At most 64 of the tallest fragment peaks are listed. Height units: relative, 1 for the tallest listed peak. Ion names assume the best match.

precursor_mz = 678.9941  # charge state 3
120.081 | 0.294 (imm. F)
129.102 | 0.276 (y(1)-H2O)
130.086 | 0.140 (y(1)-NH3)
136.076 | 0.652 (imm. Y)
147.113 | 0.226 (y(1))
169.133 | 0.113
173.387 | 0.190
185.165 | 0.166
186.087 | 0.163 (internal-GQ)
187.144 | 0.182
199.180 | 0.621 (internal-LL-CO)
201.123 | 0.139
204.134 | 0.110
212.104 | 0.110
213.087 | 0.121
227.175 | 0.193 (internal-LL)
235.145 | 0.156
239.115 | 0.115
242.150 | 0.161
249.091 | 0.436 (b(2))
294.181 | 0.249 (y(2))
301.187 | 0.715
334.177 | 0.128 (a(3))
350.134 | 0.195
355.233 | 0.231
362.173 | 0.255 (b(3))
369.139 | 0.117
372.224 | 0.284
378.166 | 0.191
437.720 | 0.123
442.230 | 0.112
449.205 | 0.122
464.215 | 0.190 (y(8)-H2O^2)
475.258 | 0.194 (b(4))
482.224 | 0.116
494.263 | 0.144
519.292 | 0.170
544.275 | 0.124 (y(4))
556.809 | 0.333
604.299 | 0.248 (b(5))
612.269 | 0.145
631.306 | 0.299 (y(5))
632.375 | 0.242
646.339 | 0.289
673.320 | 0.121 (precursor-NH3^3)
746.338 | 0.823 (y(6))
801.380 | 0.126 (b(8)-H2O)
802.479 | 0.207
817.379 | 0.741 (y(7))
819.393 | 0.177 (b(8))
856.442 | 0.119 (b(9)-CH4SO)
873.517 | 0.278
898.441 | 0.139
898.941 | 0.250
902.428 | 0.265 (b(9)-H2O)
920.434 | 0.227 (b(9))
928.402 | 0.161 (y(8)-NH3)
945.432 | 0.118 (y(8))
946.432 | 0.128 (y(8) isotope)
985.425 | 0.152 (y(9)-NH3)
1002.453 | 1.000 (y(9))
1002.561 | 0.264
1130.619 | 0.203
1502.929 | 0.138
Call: TM(+15.99)LLETGGTIGQADSSYFK (confidence 99%)
PTMs: oxidation on M2
Chemical formula: C88H139N21O32S
Theoretical neutral mass: 2033.9616 Da
Share of listed intensity explained: 57%
Bonds covered: 14 of 18
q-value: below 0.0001
Observed mass: 2033.960 Da

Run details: Label-free metaproteomics of stool microbes from healthy volunteers and ulcerative colitis patients, run in parallel with 16S rRNA sequencing, to find proteins differing between the groups. A subset of samples was also enriched with a biotinylated fluorophosphonate probe to profile active serine hydrolases. Experimental condition: organism: human gut microbiota; material: fecal microbes (stool). For digestion, trypsin was used. The fragmentation method was HCD, and the measurements were made on Orbitrap Fusion.